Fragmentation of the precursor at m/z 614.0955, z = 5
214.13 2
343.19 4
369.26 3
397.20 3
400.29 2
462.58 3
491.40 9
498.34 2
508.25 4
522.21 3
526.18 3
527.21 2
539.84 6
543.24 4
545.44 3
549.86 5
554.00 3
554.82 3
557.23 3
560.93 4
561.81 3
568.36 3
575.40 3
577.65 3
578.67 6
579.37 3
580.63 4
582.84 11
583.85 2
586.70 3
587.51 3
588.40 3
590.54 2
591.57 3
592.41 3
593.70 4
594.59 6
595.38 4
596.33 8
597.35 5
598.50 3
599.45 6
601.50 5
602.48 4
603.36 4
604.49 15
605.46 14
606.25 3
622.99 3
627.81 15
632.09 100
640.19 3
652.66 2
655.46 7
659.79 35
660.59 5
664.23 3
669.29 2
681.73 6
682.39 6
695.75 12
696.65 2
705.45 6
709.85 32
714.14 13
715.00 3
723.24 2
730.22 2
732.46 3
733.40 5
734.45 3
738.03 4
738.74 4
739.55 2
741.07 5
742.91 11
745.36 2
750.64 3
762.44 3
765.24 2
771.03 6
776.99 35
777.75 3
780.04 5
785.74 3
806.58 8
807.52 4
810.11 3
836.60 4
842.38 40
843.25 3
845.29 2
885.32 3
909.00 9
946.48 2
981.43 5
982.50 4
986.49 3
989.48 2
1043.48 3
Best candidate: VNEAEPVDQGSDHSSEAKEDETINLKPK
Est. probability: 99%
Chemical formula: C127H204N36O52; Calculated mass: 3065.4425 Da; Mass error: -0.5 ppm; Bonds covered: 7 of 27; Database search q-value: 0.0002; Residues the ladder does not order: V1-N2, A4-E5, V7-Q9, G10-K18, E19-I23, N24-K28
Matched peaks:
* 842.38 = y23 3+
* 776.99 = b15 2+ or y21 3+
* 627.81 = b18 3+
* 695.75 = y19 3+
* 909.00 = y25 3+
* 599.45 = y5
* 543.24 = b5
* 343.19 = b3
* 640.19 = b6
* 214.13 = b2

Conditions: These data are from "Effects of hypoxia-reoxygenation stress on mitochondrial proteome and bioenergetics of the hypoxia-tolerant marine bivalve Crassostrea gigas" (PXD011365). Organism of origin: Magallana gigas. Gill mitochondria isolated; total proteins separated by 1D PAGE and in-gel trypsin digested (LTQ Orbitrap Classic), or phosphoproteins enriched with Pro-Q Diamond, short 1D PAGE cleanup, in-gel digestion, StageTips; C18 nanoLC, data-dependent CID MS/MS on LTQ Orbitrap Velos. Conditions of this sample: material: gill mitochondria; extract: phosphoprotein-enriched mitochondrial proteins. Protease used: trypsin. Fragment m/z values are accurate only to about 0.5.